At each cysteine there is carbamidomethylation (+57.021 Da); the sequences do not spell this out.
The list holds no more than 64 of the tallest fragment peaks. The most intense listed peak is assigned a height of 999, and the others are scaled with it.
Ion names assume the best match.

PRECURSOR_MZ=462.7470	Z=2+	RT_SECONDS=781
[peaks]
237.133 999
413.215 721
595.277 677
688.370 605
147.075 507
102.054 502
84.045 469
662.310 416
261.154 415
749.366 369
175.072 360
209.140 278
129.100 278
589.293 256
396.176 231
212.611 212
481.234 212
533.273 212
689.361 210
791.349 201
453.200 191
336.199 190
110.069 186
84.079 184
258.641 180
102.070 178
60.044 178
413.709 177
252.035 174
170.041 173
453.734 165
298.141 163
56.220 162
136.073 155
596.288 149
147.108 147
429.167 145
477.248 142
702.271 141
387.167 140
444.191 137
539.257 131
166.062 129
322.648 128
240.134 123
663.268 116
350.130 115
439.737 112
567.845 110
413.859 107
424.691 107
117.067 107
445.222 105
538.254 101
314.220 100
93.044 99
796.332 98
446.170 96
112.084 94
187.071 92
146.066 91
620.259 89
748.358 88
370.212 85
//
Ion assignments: {"y5+": 589.293, "y6+": 688.370, "y7++": 413.215, "b2+": 237.133, "b3+": 336.199, "a2+": 209.140, "imm. E-H2O": 84.045, "imm. E": 102.054, "imm. H": 110.069}
Putative peptide: VHVEEGVR (moderate, 80%)
Neutral mass: 923.479 Da

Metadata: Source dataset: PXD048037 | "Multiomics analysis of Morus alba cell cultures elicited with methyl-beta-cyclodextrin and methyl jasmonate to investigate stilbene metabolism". Material from Morus alba was analysed. Conditions of this sample: material: suspension culture cells; extract: total protein, phenol extraction, tryptic digest. The proteins underwent trypsin digestion. The spectra come from 6550 iFunnel Q-TOF LC/MS, and fragmentation was by CID.